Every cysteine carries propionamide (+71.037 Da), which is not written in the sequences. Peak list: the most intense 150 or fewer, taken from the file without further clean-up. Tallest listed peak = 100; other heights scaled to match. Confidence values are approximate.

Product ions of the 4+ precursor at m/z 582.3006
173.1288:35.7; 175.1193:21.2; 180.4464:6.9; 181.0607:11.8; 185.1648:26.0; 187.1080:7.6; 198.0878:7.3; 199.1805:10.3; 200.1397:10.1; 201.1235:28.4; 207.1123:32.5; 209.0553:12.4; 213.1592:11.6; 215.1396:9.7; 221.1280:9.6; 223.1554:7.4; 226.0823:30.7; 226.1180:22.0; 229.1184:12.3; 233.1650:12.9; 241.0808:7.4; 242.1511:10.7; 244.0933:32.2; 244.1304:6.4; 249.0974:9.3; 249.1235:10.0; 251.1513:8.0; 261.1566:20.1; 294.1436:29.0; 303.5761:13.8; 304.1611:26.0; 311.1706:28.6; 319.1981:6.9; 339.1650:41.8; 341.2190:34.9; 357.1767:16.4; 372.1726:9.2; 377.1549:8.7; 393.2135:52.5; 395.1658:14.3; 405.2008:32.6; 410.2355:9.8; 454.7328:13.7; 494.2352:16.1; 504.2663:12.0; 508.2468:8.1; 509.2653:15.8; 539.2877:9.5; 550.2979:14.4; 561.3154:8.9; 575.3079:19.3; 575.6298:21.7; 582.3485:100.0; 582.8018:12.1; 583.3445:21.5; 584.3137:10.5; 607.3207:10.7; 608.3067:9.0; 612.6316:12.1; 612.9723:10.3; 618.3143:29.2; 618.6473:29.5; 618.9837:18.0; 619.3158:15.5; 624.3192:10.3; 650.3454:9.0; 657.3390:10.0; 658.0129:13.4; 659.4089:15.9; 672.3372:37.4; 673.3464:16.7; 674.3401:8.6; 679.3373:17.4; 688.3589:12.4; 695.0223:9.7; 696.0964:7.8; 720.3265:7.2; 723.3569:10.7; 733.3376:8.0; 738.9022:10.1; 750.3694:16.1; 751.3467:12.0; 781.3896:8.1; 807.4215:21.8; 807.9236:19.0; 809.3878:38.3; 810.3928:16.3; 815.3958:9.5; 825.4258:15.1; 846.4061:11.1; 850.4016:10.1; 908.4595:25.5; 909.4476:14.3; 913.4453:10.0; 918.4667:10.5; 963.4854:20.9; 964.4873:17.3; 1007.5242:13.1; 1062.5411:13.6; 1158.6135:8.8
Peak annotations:
mz,ion
261.16,y2 +NK
509.27,y4 +TF
672.34,y5 +Y
809.39,y6 +H
405.20,y6++
908.46,y7 +V
454.73,y7++
1007.52,y8 +V
504.27,y8++
618.31,y10++ +DI
738.90,y12++ +IQ
807.42,y13++ +H
624.32,y15+++ +EQ
657.34,y16+++ +V
695.02,y17+++ +L
244.09,b2 +EN
357.18,b3 +L
850.40,b7
963.49,b8 +I
909.45,b15++
244.13,y2-NH3
226.08,b2-H2O
339.17,b3-H2O
377.15,int. EQH-H2O
395.17,int. EQH
494.24,int. VEQH
508.25,int. EQHI
673.35,y5 13C
807.92,y13++ 13C
810.39,y6 13C
964.49,b8 13C
Best candidate: ENLVEQHIQDIVVHYTFNK
Est. probability: 99%
Modified residues: none; Chemical formula: C105H160N28O32; Share of listed intensity explained: 35%; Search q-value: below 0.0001; Protein: Dolichyl-diphosphooligosaccharide--protein glycosyltransferase subunit 1 (RPN1, A0AAA9TFB6); Species: Bos taurus; Neutral mass: 2325.173 Da; Stretches of unproven order: E1-N2, E5-Q6, D10-I11, T16-F17, N18-K19

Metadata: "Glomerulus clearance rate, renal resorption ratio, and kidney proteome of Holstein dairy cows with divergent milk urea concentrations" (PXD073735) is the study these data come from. Organism: Bos taurus. Sample details: strain: German Holstein; material: kidney cortex and medulla; medium: total mixed ration, 15% crude protein. Digested with trypsin. Note that the instrument was Q Exactive HF.